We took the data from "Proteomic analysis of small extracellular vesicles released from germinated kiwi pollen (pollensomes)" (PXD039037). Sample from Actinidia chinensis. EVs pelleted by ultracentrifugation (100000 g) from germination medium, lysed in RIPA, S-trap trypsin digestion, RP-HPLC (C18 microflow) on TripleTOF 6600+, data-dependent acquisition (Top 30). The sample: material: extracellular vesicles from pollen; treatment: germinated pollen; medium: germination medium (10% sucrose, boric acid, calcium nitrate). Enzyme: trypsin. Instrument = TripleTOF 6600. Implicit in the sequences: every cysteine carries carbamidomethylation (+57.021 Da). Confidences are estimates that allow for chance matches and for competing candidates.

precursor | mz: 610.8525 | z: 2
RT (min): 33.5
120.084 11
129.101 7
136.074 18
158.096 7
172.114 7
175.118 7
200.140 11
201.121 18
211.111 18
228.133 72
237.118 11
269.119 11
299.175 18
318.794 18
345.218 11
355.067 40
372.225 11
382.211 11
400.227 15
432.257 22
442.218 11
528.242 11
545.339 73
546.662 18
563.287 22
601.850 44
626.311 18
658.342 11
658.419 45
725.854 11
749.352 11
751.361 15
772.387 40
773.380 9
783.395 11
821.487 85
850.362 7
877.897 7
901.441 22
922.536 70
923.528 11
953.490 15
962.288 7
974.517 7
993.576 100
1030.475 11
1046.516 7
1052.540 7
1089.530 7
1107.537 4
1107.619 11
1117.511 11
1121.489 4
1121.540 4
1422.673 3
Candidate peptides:
1. LNATYIISVAR (confidence 99%)
Precursor error: -1.7 ppm
Intensity explained: 62%
Bonds covered: 9 of 10
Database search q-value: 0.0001
Precursor neutral mass: 1219.690 Da
Fragment matches: y1 (175.118); y3 (345.218); y4 (432.257); y5 (545.339); y6 (658.419); y7 (821.487); y8 (922.536); y9 (993.576); y10 (1107.619); b2 (228.133); b3 (299.175); b4 (400.227); b5 (563.287); b2-NH3 (211.111); b4-H2O (382.211); a2 (200.140); a4 (372.225); precursor-H2O^2+ (601.850); int. IS (201.121); imm(Y) (136.074)